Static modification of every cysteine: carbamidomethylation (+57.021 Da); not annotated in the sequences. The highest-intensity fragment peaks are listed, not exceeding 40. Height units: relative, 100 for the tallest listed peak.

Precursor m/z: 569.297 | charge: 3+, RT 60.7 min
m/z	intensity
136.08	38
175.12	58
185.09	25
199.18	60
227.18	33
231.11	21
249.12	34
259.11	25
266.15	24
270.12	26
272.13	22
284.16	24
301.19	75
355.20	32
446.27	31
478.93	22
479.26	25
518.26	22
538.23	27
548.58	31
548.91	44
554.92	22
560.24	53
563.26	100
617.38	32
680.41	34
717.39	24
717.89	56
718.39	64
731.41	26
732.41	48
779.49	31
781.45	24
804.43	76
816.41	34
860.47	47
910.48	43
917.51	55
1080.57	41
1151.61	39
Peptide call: DGVPSVAYLSADEVKR (90%)
Modified residues: none
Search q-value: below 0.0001
Measured neutral mass: 1704.869 Da
Fragment assignments:
  804.43 y7
  718.39 y13^2 iso1
  175.12 y1
  717.89 y13^2
  917.51 y8
  1080.57 y9
  1151.61 y10
  136.08 imm Y
  355.20 internal PSVA
  479.26 y13^3 iso1
  717.39 y6
  266.15 internal VPS-H2O
  284.16 internal VPS
  478.93 y13^3
  272.13 b3

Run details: Sampled organism(s): Moorella thermoacetica ATCC 39073. Sample conditions: strain: ATCC 39073. Cleavage enzyme: trypsin. How were the spectra acquired? On Orbitrap Fusion Lumos, using HCD.